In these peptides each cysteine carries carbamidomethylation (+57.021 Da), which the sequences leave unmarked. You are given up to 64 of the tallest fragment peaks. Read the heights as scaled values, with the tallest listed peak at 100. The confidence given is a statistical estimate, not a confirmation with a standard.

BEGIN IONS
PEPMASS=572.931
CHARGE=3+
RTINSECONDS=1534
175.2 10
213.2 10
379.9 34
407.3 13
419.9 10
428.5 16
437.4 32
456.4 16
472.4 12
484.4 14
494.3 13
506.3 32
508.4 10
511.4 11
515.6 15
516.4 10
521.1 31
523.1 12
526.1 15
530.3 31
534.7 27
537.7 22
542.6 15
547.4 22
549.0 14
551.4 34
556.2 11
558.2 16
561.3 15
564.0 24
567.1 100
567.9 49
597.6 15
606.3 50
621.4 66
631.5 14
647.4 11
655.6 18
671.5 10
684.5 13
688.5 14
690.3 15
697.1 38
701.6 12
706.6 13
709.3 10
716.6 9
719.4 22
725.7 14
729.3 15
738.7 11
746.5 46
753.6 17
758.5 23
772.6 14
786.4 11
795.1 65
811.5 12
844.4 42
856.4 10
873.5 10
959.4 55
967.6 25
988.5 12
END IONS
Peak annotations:
- y1+, 175.2
- y3+, 407.3
- y4+, 506.3
- y5+, 621.4
- y6+, 758.5
- y6++, 379.9
- y7+, 873.5
- y7++, 437.4
- y8+, 988.5
- y10++, 631.5
- y13+++, 521.1
- b4+, 456.4
- b6+, 729.3
- b7+, 844.4
- b8+, 959.4
- b9++, 549.0
- b10++, 606.3
- b12++, 706.6
- y7-NH3+, 856.4
- p-H2O+++, 567.1
Best candidate: RLGEICDDHDVTMR, probability 99%
PTMs: only the fixed ones
Chemical formula: C68H113N23O25S2
Share of listed intensity explained: 42%
Bond coverage: 10 of 13
Residues the ladder does not order: L2-E4, I5-C6

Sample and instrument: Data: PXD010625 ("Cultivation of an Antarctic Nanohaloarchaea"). The study cultivates the Antarctic nanohaloarchaeon Candidatus Nanohaloarchaeum antarcticus and shows it depends on the haloarchaeal host Halorubrum lacusprofundi. Proteomics of an enrichment co-culture rich in the nanohaloarchaeon assessed its metabolic pathways and the very large SPEARE protein. Protein from one culture was separated by gel electrophoresis into molecular-weight slices, and each slice was analysed. Sample details: run type: fraction series; organism: Candidatus Nanohaloarchaeum antarcticus with Halorubrum lacusprofundi (enrichment co-culture); material: cells (whole cell protein extract); extract: SDS-PAGE gel slice, in-gel trypsin digest; fraction: gel slice 95-175 kDa. The protease here was trypsin. Data acquired on Orbitrap Fusion Lumos. Fragment tolerance: 0.5 m/z.